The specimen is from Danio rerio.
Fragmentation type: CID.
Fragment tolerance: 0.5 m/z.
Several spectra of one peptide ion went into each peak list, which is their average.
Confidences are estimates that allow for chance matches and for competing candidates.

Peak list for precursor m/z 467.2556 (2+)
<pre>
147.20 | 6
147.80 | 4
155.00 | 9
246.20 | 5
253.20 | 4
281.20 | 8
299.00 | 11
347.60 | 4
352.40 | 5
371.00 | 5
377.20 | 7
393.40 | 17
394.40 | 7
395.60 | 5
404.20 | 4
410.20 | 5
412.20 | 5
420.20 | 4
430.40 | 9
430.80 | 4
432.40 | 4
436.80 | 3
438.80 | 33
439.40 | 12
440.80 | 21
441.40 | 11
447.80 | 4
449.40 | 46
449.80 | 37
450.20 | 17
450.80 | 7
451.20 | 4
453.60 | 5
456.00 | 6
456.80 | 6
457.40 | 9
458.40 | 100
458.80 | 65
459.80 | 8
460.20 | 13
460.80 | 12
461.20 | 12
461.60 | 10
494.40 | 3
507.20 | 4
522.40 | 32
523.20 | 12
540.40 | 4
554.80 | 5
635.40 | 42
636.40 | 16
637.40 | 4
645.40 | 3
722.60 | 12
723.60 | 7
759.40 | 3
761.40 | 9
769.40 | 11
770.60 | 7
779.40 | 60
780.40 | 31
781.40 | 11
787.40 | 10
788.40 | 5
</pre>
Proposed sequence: GPGSLEFVK - near certain, 99%
Mods: none | Calculated monoisotopic mass: 932.4967 Da | Intensity explained: 50% | Bonds covered: 8 of 8 | Order not fixed by the main ion series: none
Fragment annotation: y1 at 147.20 | y2 at 246.20 | y3 at 393.40 | y4 at 522.40 | y5 at 635.40 | y6 at 722.60 | y7 at 779.40 | y8++ at 438.80 | b2 at 155.00 | b4 at 299.00 | b5 at 412.20 | b8 at 787.40 | y7-H2O at 761.40 | b4-H2O at 281.20 | b8-H2O at 769.40 | p-H2O++ at 458.40 | y5 M+1 at 636.40 | y6 M+1 at 723.60 | b8-H2O M+1 at 770.60 | y7 M+1 at 780.40 | b8 M+1 at 788.40